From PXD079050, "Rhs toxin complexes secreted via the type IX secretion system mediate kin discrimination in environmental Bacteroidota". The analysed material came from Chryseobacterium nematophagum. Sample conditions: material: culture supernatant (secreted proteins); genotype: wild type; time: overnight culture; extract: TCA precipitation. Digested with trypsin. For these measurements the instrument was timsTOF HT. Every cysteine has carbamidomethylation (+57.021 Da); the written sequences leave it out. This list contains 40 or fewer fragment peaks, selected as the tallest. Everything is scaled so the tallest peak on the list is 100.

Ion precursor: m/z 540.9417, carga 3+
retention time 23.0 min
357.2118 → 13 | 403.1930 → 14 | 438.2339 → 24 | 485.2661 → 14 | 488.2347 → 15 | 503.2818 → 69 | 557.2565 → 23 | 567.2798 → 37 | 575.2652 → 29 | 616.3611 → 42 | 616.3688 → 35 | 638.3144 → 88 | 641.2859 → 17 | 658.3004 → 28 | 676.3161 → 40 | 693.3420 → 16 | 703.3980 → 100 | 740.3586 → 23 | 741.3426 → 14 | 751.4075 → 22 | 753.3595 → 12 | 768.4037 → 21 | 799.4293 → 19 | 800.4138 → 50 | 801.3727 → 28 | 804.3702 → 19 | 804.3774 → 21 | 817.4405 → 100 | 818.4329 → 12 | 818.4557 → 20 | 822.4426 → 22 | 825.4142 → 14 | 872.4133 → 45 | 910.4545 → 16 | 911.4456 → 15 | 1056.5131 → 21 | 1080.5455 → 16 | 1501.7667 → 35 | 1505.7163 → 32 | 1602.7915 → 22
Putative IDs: {"TKEESTQNSLENIK": "secure"}
Modifications: none | Calculated monoisotopic mass: 1619.8002 Da | Mass error: +1.9 ppm | Protein: T9SS C-terminal target domain-containing protein (D1632_10965, A0A3M7LF37) | Location: 309-322 | Organism: Chryseobacterium nematophagum | Termini: one end was not made by the enzyme
Labelled peaks:
  503.2818 y4
  616.3688 y5 +L
  703.3980 y6 +S
  817.4405 y7 +N
  488.2347 b4
  575.2652 b5 +S
  676.3161 b6 +T
  804.3702 b7 +Q
  357.2118 y3-NH3
  485.2661 y4-H2O
  799.4293 y7-H2O
  800.4138 y7-NH3
  557.2565 b5-H2O
  658.3004 b6-H2O